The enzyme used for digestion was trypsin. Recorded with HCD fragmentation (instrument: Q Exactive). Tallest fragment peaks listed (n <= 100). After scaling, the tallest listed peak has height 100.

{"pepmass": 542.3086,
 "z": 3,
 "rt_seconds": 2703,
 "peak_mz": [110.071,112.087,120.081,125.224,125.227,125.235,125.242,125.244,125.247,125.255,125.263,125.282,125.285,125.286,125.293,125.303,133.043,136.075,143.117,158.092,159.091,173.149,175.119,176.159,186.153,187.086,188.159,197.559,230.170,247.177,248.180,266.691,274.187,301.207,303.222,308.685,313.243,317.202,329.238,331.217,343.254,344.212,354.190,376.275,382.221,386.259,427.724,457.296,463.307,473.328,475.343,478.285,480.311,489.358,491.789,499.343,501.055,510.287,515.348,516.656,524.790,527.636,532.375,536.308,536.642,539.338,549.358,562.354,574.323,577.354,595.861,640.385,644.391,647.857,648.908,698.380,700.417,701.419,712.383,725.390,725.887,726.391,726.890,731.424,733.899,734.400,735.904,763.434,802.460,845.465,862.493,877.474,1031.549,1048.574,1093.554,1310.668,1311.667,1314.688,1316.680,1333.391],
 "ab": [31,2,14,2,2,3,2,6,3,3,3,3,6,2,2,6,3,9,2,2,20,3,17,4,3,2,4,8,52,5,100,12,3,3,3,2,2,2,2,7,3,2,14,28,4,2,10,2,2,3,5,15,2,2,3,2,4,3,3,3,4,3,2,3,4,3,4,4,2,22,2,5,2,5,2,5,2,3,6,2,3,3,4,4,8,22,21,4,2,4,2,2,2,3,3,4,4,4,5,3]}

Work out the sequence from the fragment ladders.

Precursor: m/z 542.3086; charge: 3+; neutral mass: 1623.904 Da.

y series from the C-terminal end, starting value H2O + H+ (19.018):
y1 175.119: +156.101 = R
y2 532.375: +357.256 = K(+229.16)
y(n) 862.493: +330.118 = an unassigned stretch
y(n) 1048.574: +186.081 = W
Subtracting the last y ion from MH+: 576.34 = an unassigned stretch

Starting from a proton (1.007), the b series reads from the N-terminus:
b1 331.217: +330.210 = T with the terminal +229.16
b2 478.285: +147.068 = F
b3 577.354: +99.069 = V
b4 763.434: +186.080 = W
b5 877.474: +114.040 = N
b7 1093.554: +216.080 = a mass that would fit D + T, or E + S
Between the last b ion and the whole peptide (MH+ - H2O): 513.35 = a mass that would fit K(+229.16) + R

Together the steps give [TMT6plex]-TFVWN[gap 216.080]K[TMT6plex]R, with each open stretch written as its mass.

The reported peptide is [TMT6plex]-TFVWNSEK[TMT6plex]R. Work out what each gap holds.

SE weighs 216.075, for the gap of 216.080.
The peptide's calculated mass is 1623.914 Da.

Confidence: 0.90
Annotated peaks: 230.17 tag ion, 577.35 b3, 159.09 W immonium, 175.12 y1, 478.29 b2, 120.08 F immonium, 266.69 y2²⁺, 331.22 b1, 647.86 y8²⁺, 763.43 b4, 536.64 p-H2O³⁺ 13C, 845.47 y5-NH3, 731.42 y4-NH3, 549.36 a3, 524.79 y6²⁺, 1048.57 y6, 303.22 a1, 515.35 y2-NH3, 1093.55 b7, 536.31 p-H2O³⁺, 1031.55 y6-NH3, 112.09 R-NH3 immonium, 877.47 b5, 644.39 y3-NH3, 862.49 y5, 158.09 y1-NH3, 574.32 y7²⁺, 532.38 y2